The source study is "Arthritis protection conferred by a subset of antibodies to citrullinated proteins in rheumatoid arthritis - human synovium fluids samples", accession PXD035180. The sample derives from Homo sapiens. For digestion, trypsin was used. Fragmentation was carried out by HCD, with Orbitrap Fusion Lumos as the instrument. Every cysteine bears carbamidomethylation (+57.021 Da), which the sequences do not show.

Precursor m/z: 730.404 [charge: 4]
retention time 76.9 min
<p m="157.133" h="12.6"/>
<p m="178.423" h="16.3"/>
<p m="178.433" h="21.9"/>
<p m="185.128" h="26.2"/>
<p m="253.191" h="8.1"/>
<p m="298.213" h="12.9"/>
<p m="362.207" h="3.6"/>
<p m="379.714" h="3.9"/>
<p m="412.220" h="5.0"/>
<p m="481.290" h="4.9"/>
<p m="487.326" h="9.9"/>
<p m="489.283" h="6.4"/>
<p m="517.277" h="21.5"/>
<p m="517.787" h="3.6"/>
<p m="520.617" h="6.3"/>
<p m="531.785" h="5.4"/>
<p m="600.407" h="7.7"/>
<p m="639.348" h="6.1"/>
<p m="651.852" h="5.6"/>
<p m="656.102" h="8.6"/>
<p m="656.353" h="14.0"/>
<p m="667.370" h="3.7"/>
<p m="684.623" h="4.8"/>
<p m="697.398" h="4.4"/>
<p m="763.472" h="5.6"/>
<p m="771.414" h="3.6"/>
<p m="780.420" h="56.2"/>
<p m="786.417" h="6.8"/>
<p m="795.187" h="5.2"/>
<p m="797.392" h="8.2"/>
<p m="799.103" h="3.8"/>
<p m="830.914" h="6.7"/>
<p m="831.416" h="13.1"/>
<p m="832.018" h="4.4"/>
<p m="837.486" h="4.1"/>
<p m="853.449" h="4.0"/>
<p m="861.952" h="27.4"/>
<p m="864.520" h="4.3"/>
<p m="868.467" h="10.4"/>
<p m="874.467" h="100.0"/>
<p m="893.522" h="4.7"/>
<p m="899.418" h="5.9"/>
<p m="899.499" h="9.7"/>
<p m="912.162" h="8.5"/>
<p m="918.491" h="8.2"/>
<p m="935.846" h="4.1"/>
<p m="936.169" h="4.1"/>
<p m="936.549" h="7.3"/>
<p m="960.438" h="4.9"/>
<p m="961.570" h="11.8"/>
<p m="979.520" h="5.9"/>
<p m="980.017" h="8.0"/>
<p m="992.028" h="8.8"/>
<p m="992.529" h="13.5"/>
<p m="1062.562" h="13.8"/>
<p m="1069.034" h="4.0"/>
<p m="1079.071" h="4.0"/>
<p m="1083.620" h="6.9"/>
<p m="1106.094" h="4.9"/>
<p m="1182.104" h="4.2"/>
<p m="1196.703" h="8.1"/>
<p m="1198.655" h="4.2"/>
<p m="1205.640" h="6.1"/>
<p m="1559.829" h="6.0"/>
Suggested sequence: LAIPEGKQVFLYPEKDEPTYILNIK
How sure: secure, 99%
PTMs: none | Molecular formula: C138H216N30O39 | Monoisotopic mass: 2917.5841 Da | Matched intensity: 65% | Bonds covered: 16 of 24 | Protein match: Apolipoprotein B-100 (APOB, P04114) | Protein positions: 133-157 | Species: Homo sapiens | Neutral mass: 2917.587 Da
Labelled peaks:
<p m="157.133" h="12.6"/> <a2>
<p m="178.423" h="16.3"/> <n/a>
<p m="178.433" h="21.9"/> <n/a>
<p m="185.128" h="26.2"/> <b2>
<p m="253.191" h="8.1"/> <n/a>
<p m="298.213" h="12.9"/> <b3>
<p m="362.207" h="3.6"/> <n/a>
<p m="379.714" h="3.9"/> <n/a>
<p m="412.220" h="5.0"/> <internal PEGK>
<p m="481.290" h="4.9"/> <y8++>
<p m="487.326" h="9.9"/> <y4>
<p m="489.283" h="6.4"/> <n/a>
<p m="517.277" h="21.5"/> <n/a>
<p m="517.787" h="3.6"/> <n/a>
<p m="520.617" h="6.3"/> <y13+++>
<p m="531.785" h="5.4"/> <n/a>
<p m="600.407" h="7.7"/> <y5>
<p m="639.348" h="6.1"/> <internal PEGKQV>
<p m="651.852" h="5.6"/> <n/a>
<p m="656.102" h="8.6"/> <y22++++>
<p m="656.353" h="14.0"/> <y22++++ isotope>
<p m="667.370" h="3.7"/> <y11++>
<p m="684.623" h="4.8"/> <n/a>
<p m="697.398" h="4.4"/> <n/a>
<p m="763.472" h="5.6"/> <y6>
<p m="771.414" h="3.6"/> <y13-H2O++>
<p m="780.420" h="56.2"/> <y13++>
<p m="786.417" h="6.8"/> <n/a>
<p m="795.187" h="5.2"/> <n/a>
<p m="797.392" h="8.2"/> <n/a>
<p m="799.103" h="3.8"/> <y20+++>
<p m="830.914" h="6.7"/> <n/a>
<p m="831.416" h="13.1"/> <n/a>
<p m="832.018" h="4.4"/> <n/a>
<p m="837.486" h="4.1"/> <b8>
<p m="853.449" h="4.0"/> <n/a>
<p m="861.952" h="27.4"/> <y14++>
<p m="864.520" h="4.3"/> <y7>
<p m="868.467" h="10.4"/> <n/a>
<p m="874.467" h="100.0"/> <y22+++>
<p m="893.522" h="4.7"/> <n/a>
<p m="899.418" h="5.9"/> <n/a>
<p m="899.499" h="9.7"/> <n/a>
<p m="912.162" h="8.5"/> <y23+++>
<p m="918.491" h="8.2"/> <y15++>
<p m="935.846" h="4.1"/> <y24+++>
<p m="936.169" h="4.1"/> <n/a>
<p m="936.549" h="7.3"/> <b9>
<p m="960.438" h="4.9"/> <n/a>
<p m="961.570" h="11.8"/> <y8>
<p m="979.520" h="5.9"/> <b17++>
<p m="980.017" h="8.0"/> <b17++ isotope>
<p m="992.028" h="8.8"/> <y16++>
<p m="992.529" h="13.5"/> <y16++ isotope>
<p m="1062.562" h="13.8"/> <n/a>
<p m="1069.034" h="4.0"/> <n/a>
<p m="1079.071" h="4.0"/> <n/a>
<p m="1083.620" h="6.9"/> <b10>
<p m="1106.094" h="4.9"/> <n/a>
<p m="1182.104" h="4.2"/> <n/a>
<p m="1196.703" h="8.1"/> <b11>
<p m="1198.655" h="4.2"/> <n/a>
<p m="1205.640" h="6.1"/> <y10>
<p m="1559.829" h="6.0"/> <y13>